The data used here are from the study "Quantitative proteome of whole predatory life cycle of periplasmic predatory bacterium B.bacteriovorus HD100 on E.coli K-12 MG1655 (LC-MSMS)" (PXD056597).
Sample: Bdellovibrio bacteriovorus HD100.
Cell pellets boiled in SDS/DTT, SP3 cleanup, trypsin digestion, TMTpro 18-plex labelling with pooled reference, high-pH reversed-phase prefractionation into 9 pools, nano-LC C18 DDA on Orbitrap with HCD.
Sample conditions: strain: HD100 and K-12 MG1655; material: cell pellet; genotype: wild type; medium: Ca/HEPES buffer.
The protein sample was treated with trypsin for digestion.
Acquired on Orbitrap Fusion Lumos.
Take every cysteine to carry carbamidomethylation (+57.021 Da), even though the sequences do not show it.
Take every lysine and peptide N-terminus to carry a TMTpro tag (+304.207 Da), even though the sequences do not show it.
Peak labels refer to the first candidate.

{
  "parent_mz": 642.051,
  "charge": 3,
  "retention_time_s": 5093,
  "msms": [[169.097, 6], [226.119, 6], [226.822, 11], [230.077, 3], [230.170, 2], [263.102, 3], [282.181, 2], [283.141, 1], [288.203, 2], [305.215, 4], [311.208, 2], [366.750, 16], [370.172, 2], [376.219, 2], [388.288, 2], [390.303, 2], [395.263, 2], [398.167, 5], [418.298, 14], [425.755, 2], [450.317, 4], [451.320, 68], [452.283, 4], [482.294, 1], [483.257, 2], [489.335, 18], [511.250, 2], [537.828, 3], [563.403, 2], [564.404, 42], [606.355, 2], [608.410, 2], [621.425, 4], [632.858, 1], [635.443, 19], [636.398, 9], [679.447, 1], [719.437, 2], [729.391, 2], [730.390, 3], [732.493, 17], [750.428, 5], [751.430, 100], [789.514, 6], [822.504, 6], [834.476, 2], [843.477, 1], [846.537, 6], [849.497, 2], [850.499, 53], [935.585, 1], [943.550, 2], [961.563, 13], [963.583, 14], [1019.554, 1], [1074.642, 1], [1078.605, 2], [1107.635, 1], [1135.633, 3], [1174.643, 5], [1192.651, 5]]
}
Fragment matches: 451.320 is y1+ +K | 564.404 is y2+ +L | 635.443 is y3+ +A | 732.493 is y4+ +P | 366.750 is y4++ | 789.514 is y5+ +G | 395.263 is y5++ | 846.537 is y6+ +G | 418.298 is b1+ +L | 489.335 is b2+ +A | 636.398 is b3+ +F | 751.430 is b4+ +D | 850.499 is b5+ +V | 963.583 is b6+ +I | 943.550 is y7-NH3+ | 1174.643 is b9-NH3+ | 390.303 is a1+ | 608.410 is a3+ | 822.504 is a5+ | 935.585 is a6+ | 169.097 is internal PA | 226.119 is internal GPA | 263.102 is internal FD | 282.181 is internal PAL | 283.141 is internal GGPA | 305.215 is whole tag
Putative peptide: LAFDVINGGPALK selected as M+1
Match confidence: very likely
Alternative assignments: FPGIDQELVGIK (long shot)
The fragments do not clearly separate these candidates.
Mods: only the fixed ones | Chemical formula: C77[13C]14H149N17[15N]4O23 | Theoretical neutral mass: 1922.1486 Da | Share of listed intensity explained: 80% | Stretches of unproven order: none